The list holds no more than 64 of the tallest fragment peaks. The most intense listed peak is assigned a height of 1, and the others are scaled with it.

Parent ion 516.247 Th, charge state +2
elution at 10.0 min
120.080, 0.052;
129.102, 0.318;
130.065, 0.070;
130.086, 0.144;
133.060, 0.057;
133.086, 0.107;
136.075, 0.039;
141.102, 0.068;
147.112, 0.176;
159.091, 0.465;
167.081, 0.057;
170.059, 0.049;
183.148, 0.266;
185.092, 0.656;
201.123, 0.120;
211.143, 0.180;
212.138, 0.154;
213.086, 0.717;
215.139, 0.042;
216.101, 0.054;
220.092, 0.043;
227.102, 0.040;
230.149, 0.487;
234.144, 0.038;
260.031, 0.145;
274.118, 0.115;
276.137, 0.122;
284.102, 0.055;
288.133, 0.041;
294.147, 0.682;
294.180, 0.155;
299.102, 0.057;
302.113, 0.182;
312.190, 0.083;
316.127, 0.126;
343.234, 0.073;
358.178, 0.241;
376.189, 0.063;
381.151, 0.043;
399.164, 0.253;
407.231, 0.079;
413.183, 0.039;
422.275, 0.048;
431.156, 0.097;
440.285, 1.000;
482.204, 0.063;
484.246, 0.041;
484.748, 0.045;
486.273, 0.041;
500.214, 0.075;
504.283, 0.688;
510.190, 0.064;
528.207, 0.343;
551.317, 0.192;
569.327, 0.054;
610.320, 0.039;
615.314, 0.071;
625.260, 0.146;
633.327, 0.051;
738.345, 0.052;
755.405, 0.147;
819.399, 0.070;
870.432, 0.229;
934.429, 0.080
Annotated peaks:
- y1-H2O, 129.102
- y1-NH3, 130.086
- y1, 147.112
- imm W, 159.091
- internal PI-CO, 183.148
- a2, 185.092
- internal PI, 211.143
- b2, 213.086
- internal EP, 227.102
- y2-CH4SO, 230.149
- internal DW-CO, 274.118
- y2-H2O, 276.137
- internal WE-CO, 288.133
- y2, 294.147
- internal DW, 302.113
- internal WE, 316.127
- y3-CH4SO, 343.234
- internal PIM[Oxidation], 358.178
- b3-H2O, 381.151
- b3, 399.164
- y3, 407.231
- internal WEP, 413.183
- internal DWE, 431.156
- y4-CH4SO, 440.285
- prec-CH4SO++, 484.246
- prec-CH4SO++ 13C, 484.748
- y4-H2O, 486.273
- a4, 500.214
- y4, 504.283
- b4, 528.207
- y5-CH4SO, 569.327
- y5-H2O, 615.314
- b5, 625.260
- y5, 633.327
- b6, 738.345
- y6-CH4SO, 755.405
- y6, 819.399
- y7-CH4SO, 870.432
- y7, 934.429
Sequence: PDWEPIM[Oxidation]K, 99%
Modifications: oxidation on M7
Share of listed intensity explained: 82%
Precursor neutral mass: 1030.479 Da
Cleavage: one end was not made by the enzyme
Order not fixed by the main ion series: none

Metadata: The digestion used trypsin. Which instrument and fragmentation? Q Exactive HF and HCD.